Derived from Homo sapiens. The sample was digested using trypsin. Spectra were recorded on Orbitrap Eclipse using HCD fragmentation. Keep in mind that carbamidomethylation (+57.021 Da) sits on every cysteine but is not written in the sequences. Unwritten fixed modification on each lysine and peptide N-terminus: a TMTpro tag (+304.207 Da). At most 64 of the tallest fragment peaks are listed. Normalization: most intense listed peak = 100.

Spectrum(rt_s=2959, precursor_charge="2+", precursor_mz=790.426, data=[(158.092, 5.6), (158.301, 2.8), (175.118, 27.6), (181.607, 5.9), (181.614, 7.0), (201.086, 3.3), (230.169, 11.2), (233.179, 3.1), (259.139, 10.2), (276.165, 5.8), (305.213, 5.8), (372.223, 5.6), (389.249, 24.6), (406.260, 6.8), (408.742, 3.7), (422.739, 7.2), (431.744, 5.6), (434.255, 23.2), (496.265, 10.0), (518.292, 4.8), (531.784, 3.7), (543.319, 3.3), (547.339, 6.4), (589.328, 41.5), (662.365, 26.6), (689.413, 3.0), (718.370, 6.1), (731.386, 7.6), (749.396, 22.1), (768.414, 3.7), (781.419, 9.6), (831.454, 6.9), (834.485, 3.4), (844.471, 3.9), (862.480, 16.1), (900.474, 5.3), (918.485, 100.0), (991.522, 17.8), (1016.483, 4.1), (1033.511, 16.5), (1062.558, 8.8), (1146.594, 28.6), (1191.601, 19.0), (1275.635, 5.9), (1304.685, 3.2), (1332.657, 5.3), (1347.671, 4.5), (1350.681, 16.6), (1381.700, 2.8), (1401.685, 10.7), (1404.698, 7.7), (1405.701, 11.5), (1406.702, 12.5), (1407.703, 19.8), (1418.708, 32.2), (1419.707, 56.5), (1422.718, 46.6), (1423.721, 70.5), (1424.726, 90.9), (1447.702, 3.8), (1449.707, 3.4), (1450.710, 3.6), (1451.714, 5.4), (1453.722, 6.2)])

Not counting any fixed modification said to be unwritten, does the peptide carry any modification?
None to report.

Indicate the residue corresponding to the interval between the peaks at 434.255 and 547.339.
The difference is 113.084, which corresponds to leucine or isoleucine (L/I), residue mass 113.084.

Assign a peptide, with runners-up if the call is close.
#1 ELDSIEAELTR (near certain)

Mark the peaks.
ion	m/z
y1-NH3	158.09
y1	175.12
int EA	201.09
y2-NH3	259.14
y2	276.17
intact tag	305.21
y3-NH3	372.22
y3	389.25
a1	406.26
b1	434.26
y4	518.29
b2	547.34
y5	589.33
b3	662.37
y6	718.37
b4-H2O	731.39
b4	749.40
prec-H2O++	781.42
y7	831.45
a5	834.49
b5-H2O	844.47
b5	862.48
y8-H2O	900.47
y8	918.49
b6	991.52
y9-NH3	1016.48
y9	1033.51
b7	1062.56
y10	1146.59
b8	1191.60
b9	1304.69

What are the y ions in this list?
y1, y2, y3, y4, y5, y6, y7, y8, y9 and y10.

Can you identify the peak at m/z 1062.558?
m/z 1062.558, ion b7, the first 7 residues (ELDSIEA), charge 1+.

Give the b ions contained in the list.
b1, b2, b3, b4, b5, b6, b7, b8 and b9.